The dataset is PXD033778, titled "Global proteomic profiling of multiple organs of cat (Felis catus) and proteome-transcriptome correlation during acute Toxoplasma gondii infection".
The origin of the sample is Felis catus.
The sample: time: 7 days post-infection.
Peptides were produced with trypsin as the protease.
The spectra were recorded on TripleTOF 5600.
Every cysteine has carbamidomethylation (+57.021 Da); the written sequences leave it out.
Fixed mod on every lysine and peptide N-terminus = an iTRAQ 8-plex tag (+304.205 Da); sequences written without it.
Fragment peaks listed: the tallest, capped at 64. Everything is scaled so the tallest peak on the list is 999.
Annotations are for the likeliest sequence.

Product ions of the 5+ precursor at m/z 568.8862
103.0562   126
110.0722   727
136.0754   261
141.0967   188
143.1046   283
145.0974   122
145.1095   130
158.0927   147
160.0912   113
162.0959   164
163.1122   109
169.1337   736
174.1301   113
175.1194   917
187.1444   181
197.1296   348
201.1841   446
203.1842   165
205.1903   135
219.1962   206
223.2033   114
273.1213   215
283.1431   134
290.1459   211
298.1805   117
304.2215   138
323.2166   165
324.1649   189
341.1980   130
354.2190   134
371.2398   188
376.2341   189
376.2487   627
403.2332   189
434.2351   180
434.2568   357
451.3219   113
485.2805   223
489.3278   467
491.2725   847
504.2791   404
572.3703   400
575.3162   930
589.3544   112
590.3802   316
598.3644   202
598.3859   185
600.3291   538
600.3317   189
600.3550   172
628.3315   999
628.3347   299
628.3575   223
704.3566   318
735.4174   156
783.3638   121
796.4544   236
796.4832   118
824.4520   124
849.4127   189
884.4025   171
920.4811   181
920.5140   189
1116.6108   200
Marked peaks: 575.32 -> y5; 175.12 -> y1; 491.27 -> b2; 110.07 -> imm(H); 504.28 -> y4; 434.26 -> b1; 704.36 -> y6; 628.33 -> b3; 273.12 -> y2-NH3; 290.15 -> y2; 403.23 -> y3; 600.33 -> a3; 158.09 -> y1-NH3; 283.14 -> PAN internal; 824.45 -> b5
Call: EGHPVTSEPSRPEPANFEATLDR (0.90)
Modified residues: only the fixed ones; Formula: C115[13C]7H190N35[15N]O42; Matched intensity: 34%; Cleavages seen: 10 of 22; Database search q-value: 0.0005; Source protein: Sulfurtransferase (TST, A0ABI7XRY5); Position in protein: 592-614; Precursor neutral mass: 2839.395 Da